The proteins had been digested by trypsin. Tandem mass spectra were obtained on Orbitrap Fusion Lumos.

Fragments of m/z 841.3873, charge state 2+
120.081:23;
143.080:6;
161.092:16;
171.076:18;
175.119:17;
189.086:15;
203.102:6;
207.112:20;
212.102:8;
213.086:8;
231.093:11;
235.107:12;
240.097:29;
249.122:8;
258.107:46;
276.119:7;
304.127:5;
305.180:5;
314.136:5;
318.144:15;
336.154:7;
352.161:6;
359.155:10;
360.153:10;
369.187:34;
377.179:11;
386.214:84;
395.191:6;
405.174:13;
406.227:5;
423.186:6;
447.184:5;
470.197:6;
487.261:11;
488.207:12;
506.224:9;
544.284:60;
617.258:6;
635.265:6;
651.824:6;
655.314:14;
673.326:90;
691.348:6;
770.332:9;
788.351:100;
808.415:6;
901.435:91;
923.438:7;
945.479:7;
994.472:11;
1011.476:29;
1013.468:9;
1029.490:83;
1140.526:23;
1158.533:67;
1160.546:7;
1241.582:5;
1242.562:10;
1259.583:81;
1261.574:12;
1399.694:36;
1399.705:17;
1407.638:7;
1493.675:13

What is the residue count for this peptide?
15 residues.

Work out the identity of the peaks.
imm F: 120.081
a2: 161.092
b2-H2O: 171.076
y1: 175.119
b2: 189.086
internal-SF-CO: 207.112
internal-PN: 212.102
internal-SF: 235.107
internal-FT: 249.122
b3-H2O: 258.107
b3: 276.119
internal-SFT-H2O: 318.144
internal-SFT: 336.154
internal-TEQ: 359.155
y3-NH3: 369.187
y3: 386.214
a4: 395.191
b4-H2O: 405.174
b4: 423.186
y4: 487.261
b5-H2O: 506.224
y5: 544.284
b6-H2O: 635.265
y6-H2O: 655.314
y6: 673.326
y7: 788.351
y8: 901.435
y9-H2O: 1011.476
y9: 1029.490
y10-H2O: 1140.526
y10: 1158.533
y11-H2O: 1241.582
y11-NH3: 1242.562
y11: 1259.583
y13: 1493.675

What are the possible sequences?
TSSFTEQLDEGTPNR [0.99]

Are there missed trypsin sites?
Missed cleavages: none.